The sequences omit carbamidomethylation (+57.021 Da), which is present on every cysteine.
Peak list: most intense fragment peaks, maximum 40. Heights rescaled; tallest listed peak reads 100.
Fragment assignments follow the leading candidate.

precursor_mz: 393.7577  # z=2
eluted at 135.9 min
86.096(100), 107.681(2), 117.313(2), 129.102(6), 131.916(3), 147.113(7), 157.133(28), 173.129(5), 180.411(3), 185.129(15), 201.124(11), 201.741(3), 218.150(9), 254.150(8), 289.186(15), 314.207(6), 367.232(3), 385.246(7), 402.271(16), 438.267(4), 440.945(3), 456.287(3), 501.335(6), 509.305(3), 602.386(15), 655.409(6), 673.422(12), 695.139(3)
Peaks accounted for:
147.113  y1 +K
218.150  y2 +A
289.186  y3 +A
402.271  y4 +L
501.335  y5 +V
602.386  y6 +T
673.422  y7 +A
185.129  b2 +IA
385.246  b4 +TV
129.102  y1-H2O
201.124  y2-NH3
655.409  y7-H2O
367.232  b4-H2O
157.133  a2
314.207  int. TVL
86.096  immonium L/I
Candidates:
#1 IATVLAAK, secure
Modified residues: none
Error: -0.3 ppm
Share of listed intensity explained: 86%
Bond coverage: 7 of 7
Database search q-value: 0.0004
Protein: Elongation factor Tu (tuf1, Q1LI13)
Location: 32-39
Neutral mass: 785.501 Da

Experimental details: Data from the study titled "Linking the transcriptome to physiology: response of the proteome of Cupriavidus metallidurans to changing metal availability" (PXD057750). Source species: Cupriavidus metallidurans CH34. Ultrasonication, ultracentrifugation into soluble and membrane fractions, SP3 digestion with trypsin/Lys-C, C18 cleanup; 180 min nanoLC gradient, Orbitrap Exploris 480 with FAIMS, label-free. Experimental condition: medium: Tris-buffered mineral salt medium with sodium gluconate. Proteins were subjected to digestion with trypsin. MS2 spectra: HCD, acquired on Orbitrap Exploris 480.